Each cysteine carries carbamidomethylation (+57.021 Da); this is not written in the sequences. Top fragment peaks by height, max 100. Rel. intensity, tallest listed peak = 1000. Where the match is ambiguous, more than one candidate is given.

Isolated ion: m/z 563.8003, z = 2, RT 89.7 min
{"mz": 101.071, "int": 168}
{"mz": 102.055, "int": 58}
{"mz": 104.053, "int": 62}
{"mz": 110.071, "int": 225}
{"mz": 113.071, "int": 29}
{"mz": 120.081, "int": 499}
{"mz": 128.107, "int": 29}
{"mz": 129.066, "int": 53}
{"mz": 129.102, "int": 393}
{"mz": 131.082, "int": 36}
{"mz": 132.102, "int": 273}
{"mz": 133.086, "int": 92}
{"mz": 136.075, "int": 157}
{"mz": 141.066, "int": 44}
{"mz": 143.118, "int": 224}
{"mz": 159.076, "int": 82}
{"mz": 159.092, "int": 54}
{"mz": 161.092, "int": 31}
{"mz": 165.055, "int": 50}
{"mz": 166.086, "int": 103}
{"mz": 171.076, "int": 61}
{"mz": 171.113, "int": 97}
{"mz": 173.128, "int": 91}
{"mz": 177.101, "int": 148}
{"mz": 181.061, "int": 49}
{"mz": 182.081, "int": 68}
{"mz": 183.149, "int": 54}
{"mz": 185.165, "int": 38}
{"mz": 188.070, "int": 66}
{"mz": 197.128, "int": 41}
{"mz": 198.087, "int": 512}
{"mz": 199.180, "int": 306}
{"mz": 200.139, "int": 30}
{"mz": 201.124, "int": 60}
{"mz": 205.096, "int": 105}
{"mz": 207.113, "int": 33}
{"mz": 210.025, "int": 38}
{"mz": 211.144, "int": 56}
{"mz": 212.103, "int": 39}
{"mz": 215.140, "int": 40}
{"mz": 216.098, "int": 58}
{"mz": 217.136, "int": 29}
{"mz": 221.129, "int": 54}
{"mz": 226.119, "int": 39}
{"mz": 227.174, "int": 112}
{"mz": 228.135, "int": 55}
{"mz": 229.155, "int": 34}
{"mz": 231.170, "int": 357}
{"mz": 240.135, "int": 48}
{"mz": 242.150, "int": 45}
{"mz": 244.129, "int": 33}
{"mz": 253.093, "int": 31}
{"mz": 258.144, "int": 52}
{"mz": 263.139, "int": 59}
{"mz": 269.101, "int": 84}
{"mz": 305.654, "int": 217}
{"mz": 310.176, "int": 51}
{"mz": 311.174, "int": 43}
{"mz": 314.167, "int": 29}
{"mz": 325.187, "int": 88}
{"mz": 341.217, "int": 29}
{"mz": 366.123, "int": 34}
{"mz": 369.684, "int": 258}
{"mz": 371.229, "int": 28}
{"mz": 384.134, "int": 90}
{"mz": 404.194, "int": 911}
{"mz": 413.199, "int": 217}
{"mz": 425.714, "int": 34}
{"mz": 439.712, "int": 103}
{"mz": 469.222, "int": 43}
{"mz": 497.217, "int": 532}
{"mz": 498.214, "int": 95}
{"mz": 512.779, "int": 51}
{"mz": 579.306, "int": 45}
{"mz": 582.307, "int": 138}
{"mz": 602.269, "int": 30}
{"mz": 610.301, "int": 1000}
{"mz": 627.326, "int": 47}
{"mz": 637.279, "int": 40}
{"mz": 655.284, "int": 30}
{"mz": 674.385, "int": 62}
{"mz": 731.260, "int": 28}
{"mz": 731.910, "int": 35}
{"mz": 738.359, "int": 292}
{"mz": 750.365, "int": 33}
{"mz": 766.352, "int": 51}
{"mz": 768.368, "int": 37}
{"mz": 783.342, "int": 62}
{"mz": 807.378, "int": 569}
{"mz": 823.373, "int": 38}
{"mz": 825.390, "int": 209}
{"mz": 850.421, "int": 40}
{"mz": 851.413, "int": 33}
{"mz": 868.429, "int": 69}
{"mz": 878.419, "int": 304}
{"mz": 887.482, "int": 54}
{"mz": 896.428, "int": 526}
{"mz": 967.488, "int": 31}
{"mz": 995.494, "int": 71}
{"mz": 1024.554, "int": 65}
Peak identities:
132.102,y1 +L
231.170,y2 +V
384.134,b3 +HMD
497.217,b4 +L
610.301,b5 +I
305.654,b5 2+
738.359,b6 +Q
369.684,b6 2+
825.390,b7 +S
413.199,b7 2+
896.428,b8 +A
995.494,b9 +V
371.229,y4-H2O
366.123,b3-H2O
807.378,b7-H2O
404.194,b7-H2O 2+
878.419,b8-H2O
439.712,b8-H2O 2+
469.222,a4
582.307,a5
868.429,a8
131.082,int SA-CO
141.066,int SA-H2O
143.118,int AV-CO
159.076,int SA
171.113,int AV
198.087,int QS-H2O
199.180,int LI-CO
216.098,int QS
227.174,int LI
240.135,int SAV-H2O
242.150,int IQ
258.144,int SAV
101.071,imm(Q)
104.053,imm(M)
110.071,imm(H)
Top hit: HMDLIQSAVL
Certainty: almost certain, 99%
Theoretical neutral mass: 1125.5852 Da
Precursor error: +0.7 ppm
Intensity explained: 67%
Bonds covered: 7 of 9
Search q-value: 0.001
Source protein: Translocon-associated protein subunit gamma (SSR3, Q9UNL2)
Precursor neutral mass: 1125.586 Da

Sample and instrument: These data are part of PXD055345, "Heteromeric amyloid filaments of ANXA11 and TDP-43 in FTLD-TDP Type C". Sample organism: Homo sapiens. Sample details: material: prefrontal cortex, sarkosyl-insoluble filament extract; clinical group: FTLD-TDP type C; extract: sarkosyl-insoluble, chymotrypsin digest; fraction: 4. Protease: chymotrypsin. Instrument: Q Exactive Plus, HCD.